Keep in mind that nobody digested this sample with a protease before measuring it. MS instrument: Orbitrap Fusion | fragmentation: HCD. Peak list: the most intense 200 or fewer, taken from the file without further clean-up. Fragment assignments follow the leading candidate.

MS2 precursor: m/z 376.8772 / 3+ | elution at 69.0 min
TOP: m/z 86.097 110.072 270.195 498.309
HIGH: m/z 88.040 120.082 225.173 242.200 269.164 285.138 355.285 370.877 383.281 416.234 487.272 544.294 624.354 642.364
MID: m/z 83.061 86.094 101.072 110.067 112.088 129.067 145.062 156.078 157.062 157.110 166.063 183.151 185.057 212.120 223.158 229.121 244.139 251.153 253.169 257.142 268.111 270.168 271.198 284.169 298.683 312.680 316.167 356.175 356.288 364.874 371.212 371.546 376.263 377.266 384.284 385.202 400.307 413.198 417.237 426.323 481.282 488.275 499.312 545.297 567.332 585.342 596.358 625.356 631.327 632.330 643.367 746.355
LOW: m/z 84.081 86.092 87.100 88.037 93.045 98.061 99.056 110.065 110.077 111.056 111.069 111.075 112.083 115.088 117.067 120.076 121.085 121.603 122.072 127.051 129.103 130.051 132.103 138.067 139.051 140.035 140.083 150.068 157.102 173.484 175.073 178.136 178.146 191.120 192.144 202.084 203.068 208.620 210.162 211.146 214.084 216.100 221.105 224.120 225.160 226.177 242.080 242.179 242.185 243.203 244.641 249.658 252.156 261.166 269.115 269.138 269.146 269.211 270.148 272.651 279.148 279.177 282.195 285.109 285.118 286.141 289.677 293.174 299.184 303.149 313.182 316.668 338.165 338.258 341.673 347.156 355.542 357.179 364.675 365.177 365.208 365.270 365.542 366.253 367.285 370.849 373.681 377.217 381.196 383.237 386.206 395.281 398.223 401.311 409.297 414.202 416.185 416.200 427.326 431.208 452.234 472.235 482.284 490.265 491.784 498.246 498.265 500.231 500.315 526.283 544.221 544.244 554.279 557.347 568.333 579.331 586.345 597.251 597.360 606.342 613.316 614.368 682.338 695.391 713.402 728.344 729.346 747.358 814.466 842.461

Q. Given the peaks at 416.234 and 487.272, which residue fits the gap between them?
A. The gap comes to 71.038. The residue that fits is alanine (A), residue mass 71.037.

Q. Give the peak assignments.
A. 110.072 H immonium; 498.309 b4; 270.195 b2; 86.097 L/I immonium; 383.281 b3; 416.234 y3; 269.164 y2; 544.294 y5; 285.138 int FH; 242.200 a2; 487.272 y4; 370.877 p-H2O(3+); 624.354 b6-H2O; 355.285 a3; 120.082 F immonium; 642.364 b6; 88.040 D immonium; 499.312 b4 iso1; 631.327 y6; 371.212 p-H2O(3+) iso1; 567.332 b5-H2O; 585.342 b5; 316.167 y6(2+); 112.088 R-NH3 immonium; 545.297 y5 iso1; 251.153 y2-H2O; 417.237 y3 iso1; 257.142 int FH-CO; 384.284 b3 iso1; 356.175 int AFH; 253.169 b2-NH3; 270.168 y2 iso1; 625.356 b6-H2O iso1; 413.198 int GAFH; 244.139 y4(2+); 312.680 b6-H2O(2+); 101.072 int GA-CO; 488.275 y4 iso1; 145.062 int SG; 229.121 int LD; 271.198 b2 iso1; 371.546 p-H2O(3+) iso2; 643.367 b6 iso1; 185.057 int DS-H2O; 481.282 b4-NH3; 356.288 a3 iso1; 632.330 y6 iso1; 129.067 int GA; 284.169 b5-H2O(2+); 746.355 y7; 286.141 int FH iso1; 117.067 int SG-CO; 728.344 y7-H2O; 568.333 b5-H2O iso1; 316.668 y6(2+) iso1; 272.651 y5(2+); 243.203 a2 iso1; 613.316 y6-H2O; 398.223 y3-H2O; 175.073 int DS-CO; 364.675 y7-H2O(2+); 586.345 b5 iso1; 614.368 a6; 127.051 int SG-H2O; 87.100 L/I immonium iso1; 132.103 y1; 216.100 int SGA; 203.068 int DS; 293.174 b5(2+); 365.270 b3-H2O; 366.253 b3-NH3; 695.391 b7-H2O; 252.156 y2-H2O iso1; 500.315 b4 iso2; 249.658 b4(2+); 747.358 y7 iso1; 414.202 int GAFH iso1; 557.347 a5; 357.179 int AFH iso1; 208.620 y3(2+); 121.085 F immonium iso1; 244.641 y4(2+) iso1; 729.346 y7-H2O iso1; 490.265 b9-H2O(2+); 192.144 b3(2+); 365.177 y7-H2O(2+) iso1; 482.284 b4-NH3 iso1; 842.461 b8-H2O; 373.681 y7(2+); 313.182 b6-H2O(2+) iso1; 713.402 b7

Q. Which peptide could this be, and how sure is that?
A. RLLDSGAFHL [99%]